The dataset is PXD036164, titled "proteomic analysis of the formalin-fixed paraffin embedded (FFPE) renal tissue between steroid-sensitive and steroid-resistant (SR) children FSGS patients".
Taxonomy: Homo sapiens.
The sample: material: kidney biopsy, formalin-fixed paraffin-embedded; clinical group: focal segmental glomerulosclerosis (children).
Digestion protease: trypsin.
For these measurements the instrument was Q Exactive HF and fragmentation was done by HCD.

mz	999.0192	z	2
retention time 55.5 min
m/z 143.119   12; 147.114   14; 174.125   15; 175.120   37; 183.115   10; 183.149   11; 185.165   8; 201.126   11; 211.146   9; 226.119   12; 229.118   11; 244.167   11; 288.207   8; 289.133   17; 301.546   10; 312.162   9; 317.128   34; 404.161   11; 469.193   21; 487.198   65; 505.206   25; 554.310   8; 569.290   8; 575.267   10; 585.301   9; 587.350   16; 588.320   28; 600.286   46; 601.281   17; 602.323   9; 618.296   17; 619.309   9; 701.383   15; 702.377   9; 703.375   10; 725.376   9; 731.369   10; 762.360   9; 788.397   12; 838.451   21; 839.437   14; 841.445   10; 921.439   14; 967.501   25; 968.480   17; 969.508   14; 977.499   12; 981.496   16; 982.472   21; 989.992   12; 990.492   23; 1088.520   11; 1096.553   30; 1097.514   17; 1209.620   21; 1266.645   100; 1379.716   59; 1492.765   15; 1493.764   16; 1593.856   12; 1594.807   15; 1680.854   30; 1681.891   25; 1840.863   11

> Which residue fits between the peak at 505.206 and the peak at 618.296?
Between the peaks lies a gap of 113.090, matching leucine or isoleucine (L/I), for which the residue mass is 113.084.

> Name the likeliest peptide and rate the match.
(+57.02)-VC(+57.02)STLLGLEEHLNALDR (0.90)

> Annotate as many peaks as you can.
y1	175.120
y5	588.320
y6	701.383
y7	838.451
y8	967.501
y9	1096.553
y10	1209.620
y11	1266.645
y12	1379.716
y14	1593.856
b2	317.128
b3	404.161
b4	505.206
b5	618.296
b6	731.369
b7	788.397
b14	1594.807
b4-H2O	487.198
b5-H2O	600.286
a2	289.133
p-H2O(2+)	989.992
p-NH3(2+)	990.492
internal-LD	229.118